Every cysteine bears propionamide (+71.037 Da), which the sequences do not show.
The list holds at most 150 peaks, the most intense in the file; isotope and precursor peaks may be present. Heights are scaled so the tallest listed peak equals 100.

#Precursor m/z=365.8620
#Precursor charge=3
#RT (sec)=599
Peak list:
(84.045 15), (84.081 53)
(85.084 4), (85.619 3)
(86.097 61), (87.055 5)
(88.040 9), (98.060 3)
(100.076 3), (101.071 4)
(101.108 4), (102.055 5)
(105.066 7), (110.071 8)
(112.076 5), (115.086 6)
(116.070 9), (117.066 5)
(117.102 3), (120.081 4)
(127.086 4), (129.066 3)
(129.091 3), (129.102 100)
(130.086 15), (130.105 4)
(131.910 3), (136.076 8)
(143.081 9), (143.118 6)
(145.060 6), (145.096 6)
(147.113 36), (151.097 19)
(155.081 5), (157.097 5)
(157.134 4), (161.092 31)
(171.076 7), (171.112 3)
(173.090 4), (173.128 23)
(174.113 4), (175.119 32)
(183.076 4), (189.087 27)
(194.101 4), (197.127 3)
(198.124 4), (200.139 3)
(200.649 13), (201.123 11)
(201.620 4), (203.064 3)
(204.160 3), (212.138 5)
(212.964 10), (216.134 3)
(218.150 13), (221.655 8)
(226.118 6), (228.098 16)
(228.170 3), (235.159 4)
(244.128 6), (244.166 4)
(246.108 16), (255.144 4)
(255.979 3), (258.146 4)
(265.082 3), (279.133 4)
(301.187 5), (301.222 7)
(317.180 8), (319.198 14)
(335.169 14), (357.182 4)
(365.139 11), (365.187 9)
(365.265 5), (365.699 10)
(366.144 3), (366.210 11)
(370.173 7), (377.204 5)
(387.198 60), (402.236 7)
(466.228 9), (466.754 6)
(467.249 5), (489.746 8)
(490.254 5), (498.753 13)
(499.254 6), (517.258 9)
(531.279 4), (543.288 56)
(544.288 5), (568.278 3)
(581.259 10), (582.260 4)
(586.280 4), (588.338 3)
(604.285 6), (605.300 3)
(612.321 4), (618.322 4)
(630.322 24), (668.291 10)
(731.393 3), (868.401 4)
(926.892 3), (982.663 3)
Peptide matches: {"VKSLSDM[Oxidation]TAK": "99%"}
Mass error: +0.0 ppm; Intensity explained: 39%; Backbone bonds with an ion: 8 of 9; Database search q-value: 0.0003; Order not shown by the fragments: S3-L4
Annotated peaks: imm. K-NH3 84.081, imm. K-NH3 13C 85.084, imm. L/I 86.097, imm. D 88.040, imm. K 101.108, y1-H2O+ 129.102, y1-NH3+ 130.086, y1-H2O+ 13C 130.105, y1+ 147.113, y3-H2O++ 151.097, y2-H2O+ 200.139, y2-NH3+ 201.123, y2+ 218.150, b2+ 228.170, y3-H2O+ 301.187, y3+ 319.198, y4-CH4SO+ 402.236, y4+ 466.228, y9-CH4SO++ 466.754, y9-H2O++ 489.746, y9++ 498.753, y9++ 13C 499.254, y5-CH4SO+ 517.258, y5+ 581.259, y5+ 13C 582.260, y6+ 668.291, y8+ 868.401

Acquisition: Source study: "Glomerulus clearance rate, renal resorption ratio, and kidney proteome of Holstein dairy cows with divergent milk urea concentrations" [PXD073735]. The material is from Bos taurus. The peptides come from proteins digested with trypsin. Instrument: Q Exactive HF.